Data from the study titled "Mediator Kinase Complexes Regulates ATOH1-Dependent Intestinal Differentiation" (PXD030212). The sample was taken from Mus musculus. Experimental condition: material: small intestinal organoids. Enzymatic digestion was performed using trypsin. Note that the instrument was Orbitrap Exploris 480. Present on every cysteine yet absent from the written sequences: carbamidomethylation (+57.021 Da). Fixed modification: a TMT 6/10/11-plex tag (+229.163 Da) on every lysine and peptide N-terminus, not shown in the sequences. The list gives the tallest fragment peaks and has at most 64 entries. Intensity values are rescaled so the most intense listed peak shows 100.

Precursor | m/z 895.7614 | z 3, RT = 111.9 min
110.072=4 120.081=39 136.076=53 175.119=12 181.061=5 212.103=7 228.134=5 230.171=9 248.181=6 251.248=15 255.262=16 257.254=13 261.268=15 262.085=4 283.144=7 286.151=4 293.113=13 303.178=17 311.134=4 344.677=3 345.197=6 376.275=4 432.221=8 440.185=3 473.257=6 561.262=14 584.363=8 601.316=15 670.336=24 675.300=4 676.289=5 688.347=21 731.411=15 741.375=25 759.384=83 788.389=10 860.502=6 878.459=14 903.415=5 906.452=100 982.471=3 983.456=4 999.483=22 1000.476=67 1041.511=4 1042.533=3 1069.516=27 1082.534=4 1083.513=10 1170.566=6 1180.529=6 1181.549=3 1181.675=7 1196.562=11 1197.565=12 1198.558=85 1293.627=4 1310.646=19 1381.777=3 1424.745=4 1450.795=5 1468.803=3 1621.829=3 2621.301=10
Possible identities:
  DQQSAFYEILNM[Oxidation]PN[Deamidated]LNEEQR | 0.60
  DQQSAFYEILNM[Oxidation]PNLN[Deamidated]EEQR | 0.35
Same sequence; the site is what is uncertain.
From protein: Immunoglobulin G-binding protein A (spa, P38507) | Species: Staphylococcus aureus | Observed mass: 2684.262 Da
Marked peaks for the first candidate:
- imm F, 120.08
- imm Y, 136.08
- y1, 175.12
- int(LN), 228.13
- cleaved tag, 230.17
- int(NM[Oxidation]), 262.09
- y2-NH3, 286.15
- int(YE), 293.11
- y2, 303.18
- b1, 345.20
- y3, 432.22
- int(FYE), 440.19
- b2, 473.26
- y4, 561.26
- b3, 601.32
- b4-H2O, 670.34
- y5, 675.30
- b4, 688.35
- b5-H2O, 741.38
- b5, 759.38
- y6, 788.39
- a6, 878.46
- y7, 903.42
- b6, 906.45
- y8, 1000.48
- b7, 1069.52
- y9-CH4SO, 1083.51
- a8, 1170.57
- b8, 1198.56
- b9-H2O, 1293.63